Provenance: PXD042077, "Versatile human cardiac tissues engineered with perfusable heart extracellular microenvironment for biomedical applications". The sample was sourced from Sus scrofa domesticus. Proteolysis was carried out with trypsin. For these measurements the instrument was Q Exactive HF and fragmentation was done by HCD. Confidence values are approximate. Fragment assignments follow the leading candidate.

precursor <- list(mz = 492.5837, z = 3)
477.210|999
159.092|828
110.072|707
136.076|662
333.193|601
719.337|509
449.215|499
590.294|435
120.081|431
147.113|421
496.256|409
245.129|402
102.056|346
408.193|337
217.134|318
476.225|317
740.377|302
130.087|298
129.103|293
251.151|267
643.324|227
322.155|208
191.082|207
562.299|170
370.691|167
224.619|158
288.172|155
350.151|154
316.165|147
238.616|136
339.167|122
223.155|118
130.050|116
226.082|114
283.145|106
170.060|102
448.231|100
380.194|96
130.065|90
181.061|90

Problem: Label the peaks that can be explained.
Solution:
ion	m/z
y1	147.11
y2	333.19
y3	496.26
y4	643.32
y5	740.38
y5 2+	370.69
y1-H2O	129.10
y1-NH3	130.09
y2-NH3	316.17
b2-H2O	226.08
b3-H2O	339.17
b4-H2O	476.23
b4-NH3	477.21
b4-H2O 2+	238.62
b5-NH3	590.29
b6-NH3	719.34
int(PF-CO)	217.13
int(LH-CO)	223.16
int(PF)	245.13
int(LH)	251.15
int(YW-CO)	322.16
int(YW)	350.15
int(HLE)	380.19
int(PFY)	408.19
imm(E)	102.06
imm(H)	110.07
imm(F)	120.08
imm(Y)	136.08
imm(W)	159.09

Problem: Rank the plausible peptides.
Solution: QDLHLEPFYWK
Chance of being right: 99%

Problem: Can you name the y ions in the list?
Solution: y1, y2, y3, y4 and y5.

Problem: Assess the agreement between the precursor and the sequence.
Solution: A theoretical m/z of 492.5821 puts the error at +3.2 ppm.

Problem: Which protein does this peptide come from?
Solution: Laminin subunit alpha-2 (A0A8D1AS40), residues 1337 to 1347 (other genes whose proteins hold it: 33).

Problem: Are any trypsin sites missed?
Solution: Missed sites: 0.